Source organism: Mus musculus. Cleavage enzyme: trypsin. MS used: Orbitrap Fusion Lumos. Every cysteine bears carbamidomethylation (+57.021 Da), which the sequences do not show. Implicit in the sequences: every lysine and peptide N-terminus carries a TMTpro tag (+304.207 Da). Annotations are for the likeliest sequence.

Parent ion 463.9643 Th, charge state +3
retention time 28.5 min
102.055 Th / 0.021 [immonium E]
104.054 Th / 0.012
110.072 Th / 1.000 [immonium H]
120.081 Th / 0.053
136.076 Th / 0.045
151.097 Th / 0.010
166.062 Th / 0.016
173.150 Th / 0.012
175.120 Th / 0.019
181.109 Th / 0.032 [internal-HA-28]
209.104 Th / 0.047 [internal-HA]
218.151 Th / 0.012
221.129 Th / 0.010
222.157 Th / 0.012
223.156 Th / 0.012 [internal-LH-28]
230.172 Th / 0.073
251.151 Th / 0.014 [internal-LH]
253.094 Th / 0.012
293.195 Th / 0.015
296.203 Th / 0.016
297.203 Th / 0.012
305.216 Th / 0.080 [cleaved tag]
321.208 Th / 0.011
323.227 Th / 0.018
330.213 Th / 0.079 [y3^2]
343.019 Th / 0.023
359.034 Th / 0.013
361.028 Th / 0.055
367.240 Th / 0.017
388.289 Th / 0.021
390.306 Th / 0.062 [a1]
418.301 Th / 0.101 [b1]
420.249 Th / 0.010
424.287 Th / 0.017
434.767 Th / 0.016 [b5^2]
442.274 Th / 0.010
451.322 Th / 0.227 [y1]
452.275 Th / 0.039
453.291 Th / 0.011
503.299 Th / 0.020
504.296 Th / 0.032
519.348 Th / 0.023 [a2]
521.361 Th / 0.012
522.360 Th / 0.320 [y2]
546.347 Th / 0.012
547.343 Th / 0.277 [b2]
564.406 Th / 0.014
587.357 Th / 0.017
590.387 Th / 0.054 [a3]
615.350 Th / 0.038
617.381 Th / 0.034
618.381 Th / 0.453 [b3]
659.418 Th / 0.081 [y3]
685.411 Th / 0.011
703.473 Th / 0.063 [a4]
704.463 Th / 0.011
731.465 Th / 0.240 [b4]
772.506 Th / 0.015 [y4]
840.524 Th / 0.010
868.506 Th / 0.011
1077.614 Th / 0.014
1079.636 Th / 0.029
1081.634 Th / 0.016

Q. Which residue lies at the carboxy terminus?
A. Lysine, symbol K.

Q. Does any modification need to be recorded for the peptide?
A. No.

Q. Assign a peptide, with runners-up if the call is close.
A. IEALHAK
ID confidence: probable
Not ruled out: LEAIHAK - outside chance

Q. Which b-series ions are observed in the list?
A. b1, b2, b3, b4 and b5.

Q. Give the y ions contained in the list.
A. y1, y2, y3 and y4.

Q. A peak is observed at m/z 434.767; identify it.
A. That's b5^2 at m/z 434.767, in other words the first 5 residues (IEALH), charge 2+.

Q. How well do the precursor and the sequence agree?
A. The error is +5.3 ppm, given a calculated m/z of 463.9618.